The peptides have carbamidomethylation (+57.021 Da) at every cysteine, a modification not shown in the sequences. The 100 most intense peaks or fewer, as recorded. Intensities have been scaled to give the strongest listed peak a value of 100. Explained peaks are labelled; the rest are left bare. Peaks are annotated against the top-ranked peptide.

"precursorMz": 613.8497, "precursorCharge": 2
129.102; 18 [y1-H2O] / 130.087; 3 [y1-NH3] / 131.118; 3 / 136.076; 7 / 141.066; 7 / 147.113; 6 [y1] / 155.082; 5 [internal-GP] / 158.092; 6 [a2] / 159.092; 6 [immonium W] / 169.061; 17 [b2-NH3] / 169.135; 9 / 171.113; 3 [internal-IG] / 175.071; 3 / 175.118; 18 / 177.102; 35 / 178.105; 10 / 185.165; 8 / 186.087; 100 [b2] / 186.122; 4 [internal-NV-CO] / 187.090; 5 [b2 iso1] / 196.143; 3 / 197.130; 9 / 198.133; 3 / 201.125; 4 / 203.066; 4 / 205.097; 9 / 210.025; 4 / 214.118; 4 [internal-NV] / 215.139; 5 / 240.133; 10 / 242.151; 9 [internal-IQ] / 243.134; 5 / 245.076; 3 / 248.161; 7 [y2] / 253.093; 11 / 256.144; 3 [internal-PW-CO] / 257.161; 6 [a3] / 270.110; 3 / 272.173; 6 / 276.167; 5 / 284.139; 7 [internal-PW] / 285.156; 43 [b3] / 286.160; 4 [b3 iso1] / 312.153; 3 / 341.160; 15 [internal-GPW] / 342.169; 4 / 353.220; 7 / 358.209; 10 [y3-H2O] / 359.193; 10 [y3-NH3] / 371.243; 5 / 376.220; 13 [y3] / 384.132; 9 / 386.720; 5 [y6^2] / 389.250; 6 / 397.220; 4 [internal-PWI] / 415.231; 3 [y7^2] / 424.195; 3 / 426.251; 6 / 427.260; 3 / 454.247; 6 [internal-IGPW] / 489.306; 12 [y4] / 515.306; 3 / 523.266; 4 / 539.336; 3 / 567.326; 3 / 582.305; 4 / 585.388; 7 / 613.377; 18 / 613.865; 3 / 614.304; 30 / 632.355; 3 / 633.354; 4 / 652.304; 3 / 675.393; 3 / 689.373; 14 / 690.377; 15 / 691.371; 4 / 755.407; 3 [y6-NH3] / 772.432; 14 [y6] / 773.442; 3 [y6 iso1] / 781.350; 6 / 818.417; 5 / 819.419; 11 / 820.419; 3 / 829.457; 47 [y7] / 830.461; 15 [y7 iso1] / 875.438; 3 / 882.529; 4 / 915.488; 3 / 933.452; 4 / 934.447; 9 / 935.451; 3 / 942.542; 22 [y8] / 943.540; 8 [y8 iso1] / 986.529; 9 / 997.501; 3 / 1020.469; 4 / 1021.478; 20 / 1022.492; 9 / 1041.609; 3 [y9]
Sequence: ANVIGPWIQTK
How sure: 0.99
Monoisotopic mass: 1225.6819 Da
Share of listed intensity explained: 50%
Protein: Alpha-actinin-1 (ACTN1, P12814)
Protein positions: 639-649
Organism: Homo sapiens
Stretches of unproven order: A1-N2, P6-W7

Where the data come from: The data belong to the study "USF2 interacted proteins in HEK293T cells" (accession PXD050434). This one is from Homo sapiens. Conditions of this sample: strain: HEK293T; material: cells; genotype: overexpression of GFP-USF2; treatment: GFP-Trap pull-down (bait GFP-USF2); extract: GFP-Trap eluate. Digestion of the proteins employed trypsin. Mass spectrometer: Orbitrap Exploris 240. Fragmentation method: HCD.